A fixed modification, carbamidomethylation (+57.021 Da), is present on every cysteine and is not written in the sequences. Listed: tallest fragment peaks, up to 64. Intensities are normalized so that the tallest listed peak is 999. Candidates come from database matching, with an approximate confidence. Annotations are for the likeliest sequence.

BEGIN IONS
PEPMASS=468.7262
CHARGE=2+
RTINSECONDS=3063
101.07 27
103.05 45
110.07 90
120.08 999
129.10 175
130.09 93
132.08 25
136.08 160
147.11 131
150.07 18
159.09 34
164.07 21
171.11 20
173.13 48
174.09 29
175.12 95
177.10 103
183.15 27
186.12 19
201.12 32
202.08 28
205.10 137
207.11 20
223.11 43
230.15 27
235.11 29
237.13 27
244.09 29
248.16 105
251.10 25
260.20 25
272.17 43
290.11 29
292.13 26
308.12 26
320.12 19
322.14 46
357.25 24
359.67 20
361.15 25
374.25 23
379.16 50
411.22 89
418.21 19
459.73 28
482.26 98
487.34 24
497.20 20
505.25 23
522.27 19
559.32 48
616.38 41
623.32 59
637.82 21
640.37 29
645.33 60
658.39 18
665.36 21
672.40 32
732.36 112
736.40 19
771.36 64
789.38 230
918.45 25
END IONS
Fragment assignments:
  120.08 imm. F
  789.38 y7
  129.10 y1-18
  136.08 imm. Y
  205.10 b2
  147.11 y1
  732.36 y6
  248.16 y2
  177.10 a2
  482.26 y4
  130.09 y1-17
  411.22 y3
  771.36 y7-18
  645.33 y5
  379.16 internal GSYA
  322.14 internal SYA
  223.11 internal SY-28
  235.11 internal YA
  290.11 internal GSY-18
  230.15 y2-18
  308.12 internal GSY
  292.13 b3
  251.10 internal SY
  207.11 internal YA-28
Top candidate: FGSYAYTK - 0.99
Theoretical neutral mass: 935.4389 Da
Precursor mass error: -1.1 ppm
Matched intensity: 70%
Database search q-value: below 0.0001
Organism: Mus musculus
Neutral mass: 935.438 Da

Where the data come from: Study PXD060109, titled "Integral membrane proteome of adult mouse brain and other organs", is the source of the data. Organism of origin: Mus musculus. The sample: genotype: wild type; material: forebrain; extract: integral membrane fraction (carbonate-extracted); time: adult. Digestion: trypsin.